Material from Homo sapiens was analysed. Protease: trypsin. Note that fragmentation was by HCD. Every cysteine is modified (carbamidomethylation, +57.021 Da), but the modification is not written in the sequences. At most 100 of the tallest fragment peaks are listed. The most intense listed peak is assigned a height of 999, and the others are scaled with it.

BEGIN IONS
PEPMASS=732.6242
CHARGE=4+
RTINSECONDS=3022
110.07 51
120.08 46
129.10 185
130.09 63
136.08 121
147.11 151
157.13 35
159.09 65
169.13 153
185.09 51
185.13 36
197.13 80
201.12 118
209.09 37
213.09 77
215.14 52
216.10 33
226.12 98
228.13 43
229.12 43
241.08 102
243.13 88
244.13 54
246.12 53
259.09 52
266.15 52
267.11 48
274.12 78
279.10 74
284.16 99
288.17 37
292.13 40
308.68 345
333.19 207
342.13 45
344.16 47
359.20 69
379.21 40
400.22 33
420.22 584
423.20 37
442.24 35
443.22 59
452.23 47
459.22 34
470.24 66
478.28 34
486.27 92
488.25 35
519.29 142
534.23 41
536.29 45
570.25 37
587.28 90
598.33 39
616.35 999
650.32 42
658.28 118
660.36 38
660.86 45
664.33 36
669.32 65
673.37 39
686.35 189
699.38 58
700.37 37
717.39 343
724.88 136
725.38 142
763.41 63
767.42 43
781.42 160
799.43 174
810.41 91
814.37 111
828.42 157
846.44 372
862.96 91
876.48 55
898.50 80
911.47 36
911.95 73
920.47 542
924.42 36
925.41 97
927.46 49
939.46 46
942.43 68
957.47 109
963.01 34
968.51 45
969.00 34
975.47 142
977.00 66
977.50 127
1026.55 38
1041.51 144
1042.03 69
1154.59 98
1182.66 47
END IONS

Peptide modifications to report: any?
No, none.

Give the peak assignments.
* 147.11 = y1 +K
* 333.19 = y2 +W
* 420.22 = y3 +S
* 519.29 = y4 +V
* 616.35 = y5 +P
* 308.68 = y5(2+)
* 717.39 = y6 +T
* 359.20 = y6(2+)
* 846.44 = y7 +E
* 975.47 = y8 +E
* 244.13 = b2 +DK
* 459.22 = b4 +SQ
* 587.28 = b5 +Q
* 686.35 = b6 +V
* 799.43 = b7 +I
* 400.22 = b7(2+)
* 898.50 = b8 +V
* 1026.55 = b9 +Q
* 1182.66 = b11 +GV
* 660.36 = b12(2+) +H
* 724.88 = b13(2+) +E
* 781.42 = b14(2+) +L
* 862.96 = b15(2+) +Y
* 920.47 = b16(2+) +D
* 977.00 = b17(2+) +L
* 129.10 = y1-H2O
* 130.09 = y1-NH3
* 598.33 = y5-H2O
* 699.38 = y6-H2O
* 828.42 = y7-H2O
* 957.47 = y8-H2O
* 226.12 = b2-H2O
* 570.25 = b5-NH3
* 669.32 = b6-NH3
* 911.95 = b16-NH3(2+)
* 169.13 = internal-PV-CO
* 197.13 = internal-PV
* 201.12 = internal-DL-CO
* 215.14 = internal-EL-CO
* 216.10 = internal-SQ
* 228.13 = internal-QV
* 229.12 = internal-DL
* 241.08 = internal-EE-H2O
* 243.13 = internal-EL
* 246.12 = internal-SW-CO
* 259.09 = internal-EE
* 266.15 = internal-PVS-H2O
* 267.11 = internal-HE
* 274.12 = internal-SW
* 279.10 = internal-YD
* 284.16 = internal-PVS
* 344.16 = internal-SQQ
* 423.20 = internal-GVHE
* 443.22 = internal-SQQV
* 470.24 = internal-PVSW
* 110.07 = H immonium
* 136.08 = Y immonium
* 159.09 = W immonium
* 660.86 = b12(2+) M+1
* 725.38 = b13(2+) M+1
* 977.50 = b17(2+) M+1

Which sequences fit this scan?
DKSQQVIVQGVHELYDLEETPVSWK
Probability: 99%

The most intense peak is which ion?
That peak, m/z 616.35, is y5: the last 5 residues (PVSWK), charge 1+.